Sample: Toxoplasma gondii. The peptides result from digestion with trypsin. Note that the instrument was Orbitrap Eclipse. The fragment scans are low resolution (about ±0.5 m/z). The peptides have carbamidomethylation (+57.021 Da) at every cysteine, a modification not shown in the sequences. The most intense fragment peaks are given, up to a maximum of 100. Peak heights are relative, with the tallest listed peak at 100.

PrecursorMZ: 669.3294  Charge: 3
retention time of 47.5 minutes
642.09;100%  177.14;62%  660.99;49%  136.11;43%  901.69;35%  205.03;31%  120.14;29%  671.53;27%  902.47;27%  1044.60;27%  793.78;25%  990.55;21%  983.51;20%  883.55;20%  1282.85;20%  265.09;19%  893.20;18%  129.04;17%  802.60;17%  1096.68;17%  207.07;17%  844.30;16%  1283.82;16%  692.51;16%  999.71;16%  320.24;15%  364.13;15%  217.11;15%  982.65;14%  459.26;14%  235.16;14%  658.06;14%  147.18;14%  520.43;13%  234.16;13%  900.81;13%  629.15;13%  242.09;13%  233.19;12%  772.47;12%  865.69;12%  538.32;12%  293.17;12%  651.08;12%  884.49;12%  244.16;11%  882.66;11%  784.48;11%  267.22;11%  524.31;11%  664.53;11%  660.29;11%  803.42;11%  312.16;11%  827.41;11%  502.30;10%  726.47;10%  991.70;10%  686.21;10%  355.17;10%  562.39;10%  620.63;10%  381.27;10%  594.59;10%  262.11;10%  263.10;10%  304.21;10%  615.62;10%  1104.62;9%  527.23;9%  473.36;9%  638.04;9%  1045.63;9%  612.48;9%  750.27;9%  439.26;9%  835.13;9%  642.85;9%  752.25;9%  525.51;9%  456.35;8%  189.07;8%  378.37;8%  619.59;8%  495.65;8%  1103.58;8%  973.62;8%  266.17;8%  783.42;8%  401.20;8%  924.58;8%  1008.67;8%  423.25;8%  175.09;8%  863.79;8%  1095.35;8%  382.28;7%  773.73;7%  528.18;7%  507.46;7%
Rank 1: GFDTSDTPGEVQTPDALKK
How sure: 0.99
PTMs: none | Elemental formula: C86H136N22O33 | Backbone bonds with an ion: 12 of 18 | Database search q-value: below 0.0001 | Protein: Methionine aminopeptidase (TGME49_257730, S8F706) | Location: 228-246 | Order not shown by the fragments: G1-F2, P8-E10, P14-D15, A16-K18
Identified fragments:
147.18	y1
459.26	y4
671.53	y6
772.47	y7
900.81	y8
999.71	y9
1282.85	y12
642.09	y12++
692.51	y13++
750.27	y14++
793.78	y15++
844.30	y16++
901.69	y17++
205.03	b2
320.24	b3
883.55	y8-NH3
177.14	a2
120.14	imm F
884.49	y8-NH3 isotope
1283.82	y12 isotope